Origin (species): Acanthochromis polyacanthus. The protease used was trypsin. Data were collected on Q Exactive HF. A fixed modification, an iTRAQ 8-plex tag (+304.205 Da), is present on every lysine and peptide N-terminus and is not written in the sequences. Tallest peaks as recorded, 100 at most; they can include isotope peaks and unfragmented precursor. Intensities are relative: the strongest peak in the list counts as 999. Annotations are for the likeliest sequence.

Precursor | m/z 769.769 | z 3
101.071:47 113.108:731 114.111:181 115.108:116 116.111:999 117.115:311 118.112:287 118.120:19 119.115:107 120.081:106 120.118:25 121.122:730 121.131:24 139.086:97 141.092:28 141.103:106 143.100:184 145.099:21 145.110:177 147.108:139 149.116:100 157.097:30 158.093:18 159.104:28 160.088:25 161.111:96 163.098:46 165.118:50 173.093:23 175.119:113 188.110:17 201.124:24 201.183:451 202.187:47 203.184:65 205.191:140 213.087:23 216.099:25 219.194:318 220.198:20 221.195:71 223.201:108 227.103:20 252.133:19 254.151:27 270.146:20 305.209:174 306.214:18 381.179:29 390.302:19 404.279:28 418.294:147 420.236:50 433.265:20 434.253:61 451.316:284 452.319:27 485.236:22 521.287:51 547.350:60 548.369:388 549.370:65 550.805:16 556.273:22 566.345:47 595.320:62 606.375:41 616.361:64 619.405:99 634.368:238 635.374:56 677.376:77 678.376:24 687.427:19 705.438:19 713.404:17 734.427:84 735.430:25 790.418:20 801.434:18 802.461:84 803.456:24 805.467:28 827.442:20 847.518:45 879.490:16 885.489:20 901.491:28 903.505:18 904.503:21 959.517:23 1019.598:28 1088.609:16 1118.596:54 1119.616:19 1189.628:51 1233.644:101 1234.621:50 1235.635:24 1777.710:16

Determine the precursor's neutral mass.
Mass (neutral) 2306.285 Da, computed as (m/z − 1.00728) × 3.

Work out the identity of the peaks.
451.316	y1
548.369	y2
619.405	y3
734.427	y4
847.518	y5
1019.598	y7
434.253	b1
521.287	b2
634.368	b3
802.461	b5
903.505	b6
1118.596	b8
1189.628	b9
616.361	b3-H2O
713.404	b4-H2O
885.489	b6-H2O
606.375	a3
485.236	internal PATTN
556.273	internal PATTNA
305.209	cleaved tag
113.108	reporter ion
114.111	reporter ion
115.108	reporter ion
116.111	reporter ion
117.115	reporter ion
118.112	reporter ion
118.120	reporter ion
119.115	reporter ion
120.118	reporter ion
121.122	reporter ion
306.214	cleaved tag iso1
452.319	y1 iso1
549.370	y2 iso1
635.374	b3 iso1
735.430	y4 iso1

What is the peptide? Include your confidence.
ESLPATTNAVTALDAPK (high, 99%)

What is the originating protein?
Tenascin Cb (A0A3Q1F8K3), residues 919 to 935; it is shared, with other genes numbering 1.

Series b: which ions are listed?
b1, b2, b3, b5, b6, b8 and b9.

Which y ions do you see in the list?
y1, y2, y3, y4, y5 and y7.